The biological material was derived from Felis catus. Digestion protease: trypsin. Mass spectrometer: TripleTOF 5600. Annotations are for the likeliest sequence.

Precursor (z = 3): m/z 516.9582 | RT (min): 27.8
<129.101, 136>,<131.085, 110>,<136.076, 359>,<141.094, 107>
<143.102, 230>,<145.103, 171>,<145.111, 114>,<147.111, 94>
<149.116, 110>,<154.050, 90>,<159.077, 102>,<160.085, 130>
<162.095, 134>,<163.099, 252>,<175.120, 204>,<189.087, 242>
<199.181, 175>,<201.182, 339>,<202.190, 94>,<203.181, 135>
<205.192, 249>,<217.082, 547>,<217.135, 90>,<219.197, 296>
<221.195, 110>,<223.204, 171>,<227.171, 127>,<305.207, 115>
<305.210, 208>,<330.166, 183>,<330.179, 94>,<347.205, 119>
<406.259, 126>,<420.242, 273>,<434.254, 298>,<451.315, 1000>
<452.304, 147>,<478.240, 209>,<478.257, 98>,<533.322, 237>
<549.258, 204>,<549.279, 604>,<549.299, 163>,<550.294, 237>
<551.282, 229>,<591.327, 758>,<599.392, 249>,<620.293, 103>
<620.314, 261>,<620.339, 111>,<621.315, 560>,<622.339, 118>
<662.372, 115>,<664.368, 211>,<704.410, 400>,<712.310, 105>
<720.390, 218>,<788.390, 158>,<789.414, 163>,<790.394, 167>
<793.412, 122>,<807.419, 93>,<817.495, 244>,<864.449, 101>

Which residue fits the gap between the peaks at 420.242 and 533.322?
The gap comes to 113.080. The residue that fits is leucine or isoleucine (L/I), residue mass 113.084.

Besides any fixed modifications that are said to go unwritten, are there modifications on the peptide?
Yes, namely an iTRAQ 8-plex tag on the N-terminus and an iTRAQ 8-plex tag on K8.

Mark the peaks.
{"immonium Y": 136.076, "b1": 420.242, "y5-H2O++": 434.254, "b2": 533.322, "b3": 664.368, "b4": 793.412, "b5": 864.449}

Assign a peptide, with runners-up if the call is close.
[iTRAQ8plex]-DLMEAAYK[iTRAQ8plex] - 90%

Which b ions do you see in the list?
b1, b2, b3, b4 and b5.